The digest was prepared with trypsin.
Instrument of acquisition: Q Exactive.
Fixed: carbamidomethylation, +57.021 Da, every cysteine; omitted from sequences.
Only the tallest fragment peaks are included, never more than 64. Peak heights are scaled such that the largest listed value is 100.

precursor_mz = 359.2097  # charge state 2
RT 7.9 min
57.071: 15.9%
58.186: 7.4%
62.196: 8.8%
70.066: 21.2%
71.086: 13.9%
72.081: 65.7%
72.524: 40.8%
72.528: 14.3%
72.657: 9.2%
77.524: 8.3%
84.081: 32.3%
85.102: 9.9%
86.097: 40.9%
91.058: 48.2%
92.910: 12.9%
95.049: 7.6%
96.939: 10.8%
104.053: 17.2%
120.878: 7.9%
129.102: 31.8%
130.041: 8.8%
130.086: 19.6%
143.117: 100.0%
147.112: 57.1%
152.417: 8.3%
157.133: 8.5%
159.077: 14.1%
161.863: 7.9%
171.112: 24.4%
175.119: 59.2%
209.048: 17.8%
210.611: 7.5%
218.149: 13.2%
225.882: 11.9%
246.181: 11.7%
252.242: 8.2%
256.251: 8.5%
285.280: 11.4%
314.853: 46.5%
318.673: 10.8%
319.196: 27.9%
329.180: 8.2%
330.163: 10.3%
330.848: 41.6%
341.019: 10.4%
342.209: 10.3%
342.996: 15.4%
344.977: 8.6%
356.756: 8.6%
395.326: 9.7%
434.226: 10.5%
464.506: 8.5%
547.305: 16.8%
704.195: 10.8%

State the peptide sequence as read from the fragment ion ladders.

The uncharged mass of the precursor at m/z 359.2097 (2+) is 716.405 Da.

In the y series, reading runs from the C-terminus and begins at water plus a proton (19.018):
y1 147.112: +128.094 = K
y2 218.149: +71.037 = A
y3 319.196: +101.047 = T
y4 434.226: +115.030 = D
y5 547.305: +113.079 = L/I
Delta mass, final y ion to intact peptide (MH+): 170.11 = a gap (could be A + V, or G + L/I, in either order)

Together the steps give <gap 170.11>LDTAK, with each open stretch written as its mass. Read L as L or I.

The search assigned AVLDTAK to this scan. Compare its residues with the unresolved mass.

- AV: calculated 170.106, observed 170.11
The whole peptide comes to 716.407 Da, against 716.405 measured.

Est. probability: 99%
Peak assignments: y1 (147.112), y2 (218.149), y3 (319.196), y4 (434.226), y5 (547.305), b2 (171.112), y1-H2O (129.102), y1-NH3 (130.086), a2 (143.117), int LDT (330.163), imm. V (72.081), imm. K-NH3 (84.081), imm. L/I (86.097)